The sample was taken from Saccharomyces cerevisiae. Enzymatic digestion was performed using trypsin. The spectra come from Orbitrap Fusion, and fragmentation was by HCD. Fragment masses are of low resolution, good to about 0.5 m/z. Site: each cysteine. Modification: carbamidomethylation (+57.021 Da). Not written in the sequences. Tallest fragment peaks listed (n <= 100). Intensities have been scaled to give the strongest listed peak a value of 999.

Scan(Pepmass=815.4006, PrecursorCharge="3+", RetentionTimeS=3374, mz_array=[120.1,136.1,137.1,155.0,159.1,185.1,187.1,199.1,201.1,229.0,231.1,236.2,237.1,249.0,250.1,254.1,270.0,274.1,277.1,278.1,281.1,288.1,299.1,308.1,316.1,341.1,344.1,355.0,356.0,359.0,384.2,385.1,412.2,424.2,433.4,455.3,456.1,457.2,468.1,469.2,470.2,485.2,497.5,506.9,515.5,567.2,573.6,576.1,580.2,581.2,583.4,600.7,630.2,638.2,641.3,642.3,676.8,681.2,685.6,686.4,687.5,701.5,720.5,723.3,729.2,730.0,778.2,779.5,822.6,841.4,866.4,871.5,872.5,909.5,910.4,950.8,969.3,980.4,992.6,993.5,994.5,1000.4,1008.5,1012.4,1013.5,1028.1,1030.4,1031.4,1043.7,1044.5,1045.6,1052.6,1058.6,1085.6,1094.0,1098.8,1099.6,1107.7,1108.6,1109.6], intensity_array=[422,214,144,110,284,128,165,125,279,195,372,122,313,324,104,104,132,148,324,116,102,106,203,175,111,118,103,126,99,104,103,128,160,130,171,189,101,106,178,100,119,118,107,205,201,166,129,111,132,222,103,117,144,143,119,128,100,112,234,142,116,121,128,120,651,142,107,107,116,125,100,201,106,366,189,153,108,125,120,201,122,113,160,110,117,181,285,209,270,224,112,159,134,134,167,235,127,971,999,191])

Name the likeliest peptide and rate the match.
VHACIGGTSFVEDAEGLRDAQIV
Confidence: 99%
Could also be: none

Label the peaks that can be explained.
120.1: Imm-F; 231.1: y2; 237.1: b2; 308.1: b3; 412.2: y4-H2O; 468.1: b4; 581.2: b5; 701.5: y6; 871.5: y8; 1012.4: b10-H2O; 1030.4: b10; 1031.4: b10 iso1; 1043.7: b20++; 1107.7: b21++

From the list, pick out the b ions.
b2, b3, b4, b5, b10, b20 and b21.

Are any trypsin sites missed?
missed=1; after R18.